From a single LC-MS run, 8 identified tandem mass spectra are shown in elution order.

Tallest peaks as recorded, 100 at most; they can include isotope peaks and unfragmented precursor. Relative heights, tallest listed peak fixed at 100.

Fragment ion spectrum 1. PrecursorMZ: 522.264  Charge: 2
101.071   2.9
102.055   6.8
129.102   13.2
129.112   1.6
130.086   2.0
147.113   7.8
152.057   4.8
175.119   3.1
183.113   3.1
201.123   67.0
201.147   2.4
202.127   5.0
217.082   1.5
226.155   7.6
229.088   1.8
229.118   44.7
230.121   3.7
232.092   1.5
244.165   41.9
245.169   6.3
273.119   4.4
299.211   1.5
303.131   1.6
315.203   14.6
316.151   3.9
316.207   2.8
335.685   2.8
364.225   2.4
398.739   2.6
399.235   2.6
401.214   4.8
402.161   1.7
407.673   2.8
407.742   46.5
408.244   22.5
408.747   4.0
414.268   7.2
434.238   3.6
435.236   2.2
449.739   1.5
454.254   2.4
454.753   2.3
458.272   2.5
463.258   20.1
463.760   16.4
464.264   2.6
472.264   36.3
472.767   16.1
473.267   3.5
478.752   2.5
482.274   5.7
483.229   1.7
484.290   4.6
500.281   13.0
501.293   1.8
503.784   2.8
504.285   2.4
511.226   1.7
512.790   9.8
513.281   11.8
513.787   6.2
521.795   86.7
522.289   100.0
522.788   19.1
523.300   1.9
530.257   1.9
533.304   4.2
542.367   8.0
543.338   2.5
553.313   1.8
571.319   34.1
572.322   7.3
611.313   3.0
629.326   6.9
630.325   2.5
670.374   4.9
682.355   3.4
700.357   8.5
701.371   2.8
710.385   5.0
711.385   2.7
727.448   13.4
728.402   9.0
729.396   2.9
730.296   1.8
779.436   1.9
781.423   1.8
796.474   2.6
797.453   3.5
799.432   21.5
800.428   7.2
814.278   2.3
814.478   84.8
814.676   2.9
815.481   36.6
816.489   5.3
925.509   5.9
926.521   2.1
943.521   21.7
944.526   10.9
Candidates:
  SSGAAHVASTR - strong, 90%
Share of listed intensity explained: 3% | Backbone bonds with an ion: 7 of 10 | Protein match: Prephenate dehydrogenase (Amuc_0337, B2UMX0) | Position in protein: 54-64
Ion assignments: 175.119 y1, 434.238 y4, 533.304 y5, 670.374 y6, 335.685 y6++, 478.752 y10++, 232.092 b3, 303.131 b4, 511.226 b6, 483.229 a6, 129.112 R immonium
Further peaks fit a co-eluting peptide: VESGQKVAPK (2+, m/z 521.80): 147.113 y1, 229.118 b2, 244.165 y2, 315.203 y3, 316.151 b3, 414.268 y4, 542.367 y5, 629.326 b6, 727.448 y7, 799.432 b8, 814.478 y8, 943.521 y9

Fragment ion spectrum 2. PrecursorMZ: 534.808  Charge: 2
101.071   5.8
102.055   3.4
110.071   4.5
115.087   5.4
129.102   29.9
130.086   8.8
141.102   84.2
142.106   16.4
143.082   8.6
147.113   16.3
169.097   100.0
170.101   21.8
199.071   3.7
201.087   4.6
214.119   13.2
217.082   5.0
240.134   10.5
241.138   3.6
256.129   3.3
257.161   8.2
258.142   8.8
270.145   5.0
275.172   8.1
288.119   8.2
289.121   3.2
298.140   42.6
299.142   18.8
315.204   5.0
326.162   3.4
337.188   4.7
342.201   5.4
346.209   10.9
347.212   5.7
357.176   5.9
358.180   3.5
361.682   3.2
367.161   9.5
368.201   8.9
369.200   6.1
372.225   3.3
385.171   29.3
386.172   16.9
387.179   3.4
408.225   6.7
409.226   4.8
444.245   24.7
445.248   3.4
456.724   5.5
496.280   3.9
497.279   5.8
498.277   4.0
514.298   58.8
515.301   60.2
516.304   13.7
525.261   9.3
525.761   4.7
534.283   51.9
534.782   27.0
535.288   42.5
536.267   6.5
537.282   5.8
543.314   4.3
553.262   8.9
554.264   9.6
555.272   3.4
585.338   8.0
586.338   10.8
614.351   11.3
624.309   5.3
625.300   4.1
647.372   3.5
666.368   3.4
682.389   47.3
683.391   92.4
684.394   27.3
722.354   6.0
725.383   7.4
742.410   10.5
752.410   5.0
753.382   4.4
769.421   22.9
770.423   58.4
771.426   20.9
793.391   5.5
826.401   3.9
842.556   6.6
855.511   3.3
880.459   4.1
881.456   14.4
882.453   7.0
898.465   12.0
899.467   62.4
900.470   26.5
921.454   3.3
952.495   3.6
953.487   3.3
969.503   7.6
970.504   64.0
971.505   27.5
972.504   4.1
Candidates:
  AAALQAVPAEK - strong, 90%
Share of listed intensity explained: 10% | Backbone bonds with an ion: 7 of 10 | Protein match: Uncharacterized protein (Amuc_1478, B2UL27) | Position in protein: 54-64
Ion assignments: 147.113 y1, 444.245 y4, 543.314 y5, 614.351 y6, 742.410 y7, 143.082 b2, 214.119 b3, 129.102 y1-H2O, 130.086 y1-NH3, 258.142 y2-H2O, 725.383 y7-NH3, 115.087 a2, 101.071 Q immonium, 102.055 E immonium, 445.248 y4 13C

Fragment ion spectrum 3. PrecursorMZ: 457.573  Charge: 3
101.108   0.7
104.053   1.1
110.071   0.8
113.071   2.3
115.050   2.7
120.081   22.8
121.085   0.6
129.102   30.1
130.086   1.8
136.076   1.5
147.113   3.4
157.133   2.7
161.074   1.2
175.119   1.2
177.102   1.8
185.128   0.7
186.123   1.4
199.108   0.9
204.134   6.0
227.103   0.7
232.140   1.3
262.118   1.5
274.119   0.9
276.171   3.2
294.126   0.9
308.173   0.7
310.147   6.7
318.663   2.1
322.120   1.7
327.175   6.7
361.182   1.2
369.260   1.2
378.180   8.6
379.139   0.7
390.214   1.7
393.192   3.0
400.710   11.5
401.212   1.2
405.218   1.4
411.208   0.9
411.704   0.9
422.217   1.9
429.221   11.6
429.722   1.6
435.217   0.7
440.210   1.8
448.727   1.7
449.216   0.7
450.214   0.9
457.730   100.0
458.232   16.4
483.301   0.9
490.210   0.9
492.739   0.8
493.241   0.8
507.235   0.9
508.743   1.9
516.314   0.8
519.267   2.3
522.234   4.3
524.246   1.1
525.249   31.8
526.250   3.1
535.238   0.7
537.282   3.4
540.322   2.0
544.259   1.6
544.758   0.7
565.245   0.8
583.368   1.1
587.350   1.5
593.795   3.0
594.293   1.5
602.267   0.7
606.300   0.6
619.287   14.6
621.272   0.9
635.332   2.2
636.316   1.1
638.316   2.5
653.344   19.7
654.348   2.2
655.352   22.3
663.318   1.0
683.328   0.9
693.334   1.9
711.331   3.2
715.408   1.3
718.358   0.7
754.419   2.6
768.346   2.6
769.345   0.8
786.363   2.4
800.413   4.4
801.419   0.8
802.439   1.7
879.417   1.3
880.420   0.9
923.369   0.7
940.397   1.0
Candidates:
  AIVAHWKEACSR - strong, 90%
Share of listed intensity explained: 5% | Backbone bonds with an ion: 7 of 11 | Protein match: SAM-dependent methyltransferase (Amuc_2151, B2UPT1) | Position in protein: 59-70
Ion assignments: 175.119 y1, 565.245 y5, 693.334 y6, 879.417 y7, 440.210 y7++, 508.743 y8++, 544.259 y9++, 593.795 y10++, 185.128 b2, 274.119 y5-H2O++, 157.133 a2, 101.108 K immonium, 110.071 H immonium, 544.758 y9++ 13C, 594.293 y10++ 13C, 880.420 y7 13C
Further peaks fit a co-eluting peptide: RIVNGDVPESMR (3+, m/z 458.24): 369.260 b3, 393.192 y3, 483.301 b4, 522.234 y4, 540.322 b5, 619.287 y5, 655.352 b6, 718.358 y6, 754.419 b7

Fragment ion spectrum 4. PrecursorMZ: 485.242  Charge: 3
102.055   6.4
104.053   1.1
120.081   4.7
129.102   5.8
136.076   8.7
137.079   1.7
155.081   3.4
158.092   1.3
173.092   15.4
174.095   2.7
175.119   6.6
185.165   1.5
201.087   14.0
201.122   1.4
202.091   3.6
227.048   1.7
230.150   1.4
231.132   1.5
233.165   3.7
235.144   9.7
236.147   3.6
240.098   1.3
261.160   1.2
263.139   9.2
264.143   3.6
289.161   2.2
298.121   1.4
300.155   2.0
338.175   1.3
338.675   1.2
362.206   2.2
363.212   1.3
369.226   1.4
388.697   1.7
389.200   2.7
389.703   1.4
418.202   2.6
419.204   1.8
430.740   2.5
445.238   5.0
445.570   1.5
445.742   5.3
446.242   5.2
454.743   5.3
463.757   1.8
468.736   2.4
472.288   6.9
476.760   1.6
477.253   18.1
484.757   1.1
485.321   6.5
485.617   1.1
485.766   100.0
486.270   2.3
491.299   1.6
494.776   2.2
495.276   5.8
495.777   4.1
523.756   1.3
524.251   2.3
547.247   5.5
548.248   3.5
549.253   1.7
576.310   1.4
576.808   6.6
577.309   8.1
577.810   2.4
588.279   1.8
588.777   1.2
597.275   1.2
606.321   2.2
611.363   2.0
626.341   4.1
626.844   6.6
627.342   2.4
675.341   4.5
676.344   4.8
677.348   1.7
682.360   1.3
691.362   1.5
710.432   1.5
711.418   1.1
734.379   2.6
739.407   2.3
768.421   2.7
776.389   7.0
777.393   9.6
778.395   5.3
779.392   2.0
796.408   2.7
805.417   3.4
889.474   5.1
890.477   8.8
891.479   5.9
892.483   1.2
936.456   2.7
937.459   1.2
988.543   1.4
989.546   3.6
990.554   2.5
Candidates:
  LFEQMAQDTKSR - strong, 90%
Share of listed intensity explained: 11% | Backbone bonds with an ion: 7 of 11 | Protein match: UDP-N-acetylmuramoyl-L-alanyl-D-glutamate--2,6-diaminopimelate ligase (murE, B2UPL3) | Position in protein: 225-236
Ion assignments: 175.119 y1, 491.299 y4, 606.321 y5, 734.379 y6, 805.417 y7, 936.456 y8, 468.736 y8++, 597.275 y10++, 261.160 b2, 158.092 y1-NH3, 523.756 y9-H2O++, 524.251 y9-NH3++, 588.279 b10-NH3++, 233.165 a2, 362.206 a3, 102.055 E immonium, 104.053 M immonium, 120.081 F immonium, 588.777 b10-NH3++ 13C, 937.459 y8 13C
Further peaks fit a co-eluting peptide: AEVYVLTKEEGGR (3+, m/z 484.26): 201.087 b2, 289.161 y3, 300.155 b3, 418.202 y4, 547.247 y5, 675.341 y6, 776.389 y7, 889.474 y8, 988.543 y9

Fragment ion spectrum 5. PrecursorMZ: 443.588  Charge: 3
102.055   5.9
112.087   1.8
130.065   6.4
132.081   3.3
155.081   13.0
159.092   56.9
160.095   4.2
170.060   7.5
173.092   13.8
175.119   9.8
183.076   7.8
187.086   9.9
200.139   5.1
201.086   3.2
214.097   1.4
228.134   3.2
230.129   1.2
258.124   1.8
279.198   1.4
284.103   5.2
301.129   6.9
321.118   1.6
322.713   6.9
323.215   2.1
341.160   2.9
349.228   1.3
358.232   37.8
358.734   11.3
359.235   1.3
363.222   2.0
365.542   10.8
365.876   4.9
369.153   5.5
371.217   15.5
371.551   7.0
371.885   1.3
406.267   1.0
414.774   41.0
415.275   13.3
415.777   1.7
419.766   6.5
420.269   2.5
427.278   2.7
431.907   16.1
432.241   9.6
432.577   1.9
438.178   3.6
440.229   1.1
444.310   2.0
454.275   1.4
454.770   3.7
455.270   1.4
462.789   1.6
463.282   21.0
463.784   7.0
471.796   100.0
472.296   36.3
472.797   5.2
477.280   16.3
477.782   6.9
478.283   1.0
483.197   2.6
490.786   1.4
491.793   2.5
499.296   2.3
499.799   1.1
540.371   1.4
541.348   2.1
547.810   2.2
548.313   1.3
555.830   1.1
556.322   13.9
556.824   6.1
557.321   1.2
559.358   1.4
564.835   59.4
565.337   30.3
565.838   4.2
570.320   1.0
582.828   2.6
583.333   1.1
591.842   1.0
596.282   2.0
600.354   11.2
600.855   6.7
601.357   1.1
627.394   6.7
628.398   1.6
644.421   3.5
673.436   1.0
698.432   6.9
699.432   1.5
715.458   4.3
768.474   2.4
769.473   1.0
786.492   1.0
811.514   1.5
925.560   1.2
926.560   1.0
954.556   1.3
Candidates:
  EAWNLASILRR - very strong, 99%
Share of listed intensity explained: 75% | Backbone bonds with an ion: 8 of 10 | Protein match: Ribonuclease R (rnr, B2UQL2) | Position in protein: 417-427
Ion assignments: 175.119 y1, 279.198 y4++, 644.421 y5, 322.713 y5++, 715.458 y6, 358.232 y6++, 414.774 y7++, 471.796 y8++, 564.835 y9++, 600.354 y10++, 201.086 b2, 427.278 y3-NH3, 627.394 y5-NH3, 698.432 y6-NH3, 349.228 y6-H2O++, 811.514 y7-NH3, 925.560 y8-NH3, 462.789 y8-H2O++, 463.282 y8-NH3++, 555.830 y9-H2O++, 556.322 y9-NH3++, 591.842 y10-NH3++, 183.076 b2-H2O, 369.153 b3-H2O, 483.197 b4-H2O, 596.282 b5-H2O, 102.055 a1, 173.092 a2, 200.139 internal NL-CO, 228.134 internal NL, 230.129 internal AW-CO, 258.124 internal AW, 301.129 internal WN, 112.087 R-NH3 immonium, 159.092 W immonium, 160.095 W immonium 13C, 323.215 y5++ 13C, 358.734 y6++ 13C, 359.235 y6++ 13C2, 415.275 y7++ 13C, 415.777 y7++ 13C2, 463.784 y8-NH3++ 13C, 472.296 y8++ 13C, 472.797 y8++ 13C2, 556.824 y9-NH3++ 13C, 557.321 y9-NH3++ 13C2, 565.337 y9++ 13C, 565.838 y9++ 13C2, 600.855 y10++ 13C, 601.357 y10++ 13C2, 628.398 y5-NH3 13C, 699.432 y6-NH3 13C, 926.560 y8-NH3 13C

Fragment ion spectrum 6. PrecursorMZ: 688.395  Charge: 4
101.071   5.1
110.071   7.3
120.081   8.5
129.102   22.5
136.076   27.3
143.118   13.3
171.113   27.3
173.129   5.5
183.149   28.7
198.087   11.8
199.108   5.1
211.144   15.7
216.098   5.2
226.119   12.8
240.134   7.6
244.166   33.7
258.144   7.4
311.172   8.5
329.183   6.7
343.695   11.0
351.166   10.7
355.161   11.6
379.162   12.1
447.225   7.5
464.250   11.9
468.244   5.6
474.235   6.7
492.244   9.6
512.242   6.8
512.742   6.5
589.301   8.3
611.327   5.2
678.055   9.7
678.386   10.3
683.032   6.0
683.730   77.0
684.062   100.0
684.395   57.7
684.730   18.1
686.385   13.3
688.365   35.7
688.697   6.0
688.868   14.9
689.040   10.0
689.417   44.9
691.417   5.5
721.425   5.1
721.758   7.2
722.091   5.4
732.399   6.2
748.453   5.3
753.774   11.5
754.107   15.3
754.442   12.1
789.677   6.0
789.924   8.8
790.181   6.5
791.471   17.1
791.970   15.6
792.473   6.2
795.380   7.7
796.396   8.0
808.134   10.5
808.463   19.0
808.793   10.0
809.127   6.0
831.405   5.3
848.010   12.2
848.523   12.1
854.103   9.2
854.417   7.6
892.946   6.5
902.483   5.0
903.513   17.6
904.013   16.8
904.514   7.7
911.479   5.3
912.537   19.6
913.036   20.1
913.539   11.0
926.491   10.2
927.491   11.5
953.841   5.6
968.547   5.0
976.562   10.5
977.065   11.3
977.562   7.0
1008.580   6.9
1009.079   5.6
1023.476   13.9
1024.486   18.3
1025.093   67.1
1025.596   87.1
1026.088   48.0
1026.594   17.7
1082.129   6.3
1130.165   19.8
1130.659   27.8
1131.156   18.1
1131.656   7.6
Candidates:
  IGSAYPLPQELSIEVKGRDLVAGLPK - very strong, 99%
Share of listed intensity explained: 71% | Backbone bonds with an ion: 12 of 25 | Protein match: Cell shape-determining protein MreB (mreB, B2UP08) | Position in protein: 218-243
Ion assignments: 244.166 y2, 691.417 y13++, 791.471 y15++, 848.010 y16++, 912.537 y17++, 976.562 y18++, 1025.093 y19++, 683.730 y19+++, 721.425 y20+++, 1130.165 y21++, 753.774 y21+++, 808.134 y22+++, 171.113 b2, 258.144 b3, 329.183 b4, 492.244 b5, 589.301 b6, 927.491 b9, 129.102 y1-H2O, 1008.580 y10-NH3, 903.513 y17-H2O++, 240.134 b3-H2O, 311.172 b4-H2O, 474.235 b5-H2O, 143.118 a2, 464.250 a5, 183.149 internal PL-CO, 198.087 internal GSA-H2O, 211.144 internal PL, 216.098 internal GSA, 226.119 internal PQ, 355.161 internal PQE, 379.162 internal GSAY, 468.244 internal LPQE, 678.386 internal PLPQEL, 101.071 Q immonium, 136.076 Y immonium, 684.062 y19+++ 13C, 684.395 y19+++ 13C2, 684.730 y19+++ 13C3, 721.758 y20+++ 13C, 722.091 y20+++ 13C2, 754.107 y21+++ 13C, 754.442 y21+++ 13C2, 791.970 y15++ 13C, 792.473 y15++ 13C2, 808.463 y22+++ 13C, 808.793 y22+++ 13C2, 809.127 y22+++ 13C3, 904.013 y17-H2O++ 13C, 904.514 y17-H2O++ 13C2, 913.036 y17++ 13C, 913.539 y17++ 13C2, 977.065 y18++ 13C, 977.562 y18++ 13C2, 1025.596 y19++ 13C, 1130.659 y21++ 13C, 1131.156 y21++ 13C2, 1131.656 y21++ 13C3

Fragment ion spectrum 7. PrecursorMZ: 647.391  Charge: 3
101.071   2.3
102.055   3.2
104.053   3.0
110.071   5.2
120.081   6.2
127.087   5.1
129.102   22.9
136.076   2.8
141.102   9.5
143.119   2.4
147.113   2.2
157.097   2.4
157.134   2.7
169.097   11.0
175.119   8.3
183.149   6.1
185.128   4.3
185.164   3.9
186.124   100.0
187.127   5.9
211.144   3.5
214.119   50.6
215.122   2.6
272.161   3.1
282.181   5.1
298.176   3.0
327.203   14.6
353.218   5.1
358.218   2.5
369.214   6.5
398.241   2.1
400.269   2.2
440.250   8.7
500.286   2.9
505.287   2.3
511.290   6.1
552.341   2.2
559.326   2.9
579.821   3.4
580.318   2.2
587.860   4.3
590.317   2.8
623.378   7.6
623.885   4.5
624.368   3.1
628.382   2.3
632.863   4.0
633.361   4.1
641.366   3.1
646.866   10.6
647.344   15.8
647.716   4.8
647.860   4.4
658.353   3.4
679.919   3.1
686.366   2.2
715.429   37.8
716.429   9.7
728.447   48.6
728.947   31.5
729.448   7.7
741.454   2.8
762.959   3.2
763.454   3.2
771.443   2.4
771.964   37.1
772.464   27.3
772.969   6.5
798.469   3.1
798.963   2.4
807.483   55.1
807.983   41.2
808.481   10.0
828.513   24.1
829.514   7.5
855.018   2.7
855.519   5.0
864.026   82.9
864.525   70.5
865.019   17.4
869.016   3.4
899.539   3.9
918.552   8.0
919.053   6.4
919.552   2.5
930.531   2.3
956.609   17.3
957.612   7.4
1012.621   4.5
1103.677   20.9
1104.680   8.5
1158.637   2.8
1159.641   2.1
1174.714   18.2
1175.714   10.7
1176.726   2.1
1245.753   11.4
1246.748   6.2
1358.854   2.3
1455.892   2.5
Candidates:
  NVIASPLAAFKLPLMAKR - very strong, 99%
Share of listed intensity explained: 81% | Backbone bonds with an ion: 13 of 17 | Protein match: 6-phosphogluconate dehydrogenase NAD-binding (Amuc_1944, B2UNP1) | Position in protein: 211-228
Ion assignments: 175.119 y1, 505.287 y4, 715.429 y6, 358.218 y6++, 828.513 y7, 956.609 y8, 1103.677 y9, 552.341 y9++, 1174.714 y10, 587.860 y10++, 1245.753 y11, 623.378 y11++, 679.919 y12++, 1455.892 y13, 728.447 y13++, 771.964 y14++, 807.483 y15++, 864.026 y16++, 214.119 b2, 327.203 b3, 398.241 b4, 762.959 y14-H2O++, 763.454 y14-NH3++, 855.018 y16-H2O++, 186.124 a2, 157.134 internal IA-CO, 183.149 internal PL-CO, 185.128 internal IA, 211.144 internal PL, 272.161 internal IAS, 282.181 internal PLA, 298.176 internal SPL, 353.218 internal PLAA, 369.214 internal IASP, 500.286 internal PLAAF, 628.382 internal PLAAFK, 104.053 M immonium, 120.081 F immonium, 187.127 a2 13C, 215.122 b2 13C, 623.885 y11++ 13C, 716.429 y6 13C, 728.947 y13++ 13C, 729.448 y13++ 13C2, 772.464 y14++ 13C, 772.969 y14++ 13C2, 807.983 y15++ 13C, 808.481 y15++ 13C2, 829.514 y7 13C, 855.519 y16-H2O++ 13C, 864.525 y16++ 13C, 865.019 y16++ 13C2, 957.612 y8 13C, 1104.680 y9 13C, 1175.714 y10 13C, 1176.726 y10 13C2, 1246.748 y11 13C

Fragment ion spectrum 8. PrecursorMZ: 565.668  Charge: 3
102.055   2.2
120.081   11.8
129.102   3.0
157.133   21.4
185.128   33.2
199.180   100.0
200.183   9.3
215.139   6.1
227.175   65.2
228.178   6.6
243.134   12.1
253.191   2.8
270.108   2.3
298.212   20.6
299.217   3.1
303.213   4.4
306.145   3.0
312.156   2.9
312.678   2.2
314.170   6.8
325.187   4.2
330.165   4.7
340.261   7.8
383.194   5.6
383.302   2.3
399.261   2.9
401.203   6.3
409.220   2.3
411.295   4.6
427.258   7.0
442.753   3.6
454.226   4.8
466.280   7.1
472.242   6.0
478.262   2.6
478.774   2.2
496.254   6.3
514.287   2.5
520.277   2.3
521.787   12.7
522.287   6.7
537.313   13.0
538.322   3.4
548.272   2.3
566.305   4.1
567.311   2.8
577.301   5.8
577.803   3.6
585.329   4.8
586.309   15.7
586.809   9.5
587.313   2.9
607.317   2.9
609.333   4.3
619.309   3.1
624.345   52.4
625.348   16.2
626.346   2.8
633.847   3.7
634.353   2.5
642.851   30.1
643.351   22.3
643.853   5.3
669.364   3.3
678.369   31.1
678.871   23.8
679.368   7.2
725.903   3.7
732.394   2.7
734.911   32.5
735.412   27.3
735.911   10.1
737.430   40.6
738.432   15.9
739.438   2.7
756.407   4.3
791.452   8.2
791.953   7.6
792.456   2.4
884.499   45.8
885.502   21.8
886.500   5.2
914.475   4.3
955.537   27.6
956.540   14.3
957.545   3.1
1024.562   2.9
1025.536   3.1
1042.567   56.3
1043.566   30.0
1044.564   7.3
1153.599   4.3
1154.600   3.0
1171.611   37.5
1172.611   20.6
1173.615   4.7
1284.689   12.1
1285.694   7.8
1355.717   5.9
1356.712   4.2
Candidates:
  ILLALESAFLSAYRK - very strong, 99%
Share of listed intensity explained: 91% | Backbone bonds with an ion: 13 of 14 | Protein match: Transcription termination/antitermination protein NusA (nusA, B2UQQ4) | Position in protein: 23-37
Ion assignments: 303.213 y2, 466.280 y3, 537.313 y4, 624.345 y5, 312.678 y5++, 737.430 y6, 884.499 y7, 442.753 y7++, 955.537 y8, 1042.567 y9, 521.787 y9++, 1171.611 y10, 586.309 y10++, 1284.689 y11, 642.851 y11++, 678.369 y12++, 734.911 y13++, 791.452 y14++, 227.175 b2, 340.261 b3, 411.295 b4, 129.102 y1-H2O, 607.317 y5-NH3, 1024.562 y9-H2O, 1025.536 y9-NH3, 1153.599 y10-H2O, 577.301 y10-H2O++, 633.847 y11-H2O++, 669.364 y12-H2O++, 725.903 y13-H2O++, 199.180 a2, 383.302 a4, 157.133 internal LA-CO, 185.128 internal LA, 215.139 internal LE-CO, 243.134 internal LE, 298.212 internal LLA, 306.145 internal SAF, 312.156 internal LES-H2O, 314.170 internal ALE, 330.165 internal LES, 401.203 internal ALES, 102.055 E immonium, 120.081 F immonium, 200.183 a2 13C, 228.178 b2 13C, 299.217 internal LLA 13C, 522.287 y9++ 13C, 577.803 y10-H2O++ 13C, 586.809 y10++ 13C, 587.313 y10++ 13C2, 625.348 y5 13C, 634.353 y11-H2O++ 13C, 643.351 y11++ 13C, 643.853 y11++ 13C2, 678.871 y12++ 13C, 679.368 y12++ 13C2, 735.412 y13++ 13C, 735.911 y13++ 13C2, 738.432 y6 13C, 739.438 y6 13C2, 791.953 y14++ 13C, 792.456 y14++ 13C2, 885.502 y7 13C, 886.500 y7 13C2, 956.540 y8 13C, 957.545 y8 13C2, 1043.566 y9 13C, 1044.564 y9 13C2, 1154.600 y10-H2O 13C, 1172.611 y10 13C, 1173.615 y10 13C2, 1285.694 y11 13C

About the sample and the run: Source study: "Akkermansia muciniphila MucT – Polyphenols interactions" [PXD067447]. Sample origin: Akkermansia muciniphila ATCC BAA-835. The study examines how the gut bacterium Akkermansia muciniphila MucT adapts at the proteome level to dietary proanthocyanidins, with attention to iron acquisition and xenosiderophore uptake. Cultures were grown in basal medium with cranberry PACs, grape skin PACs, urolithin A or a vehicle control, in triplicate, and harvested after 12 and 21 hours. The digestion used trypsin. Tandem mass spectra were obtained on Orbitrap Exploris 480 by means of HCD fragmentation.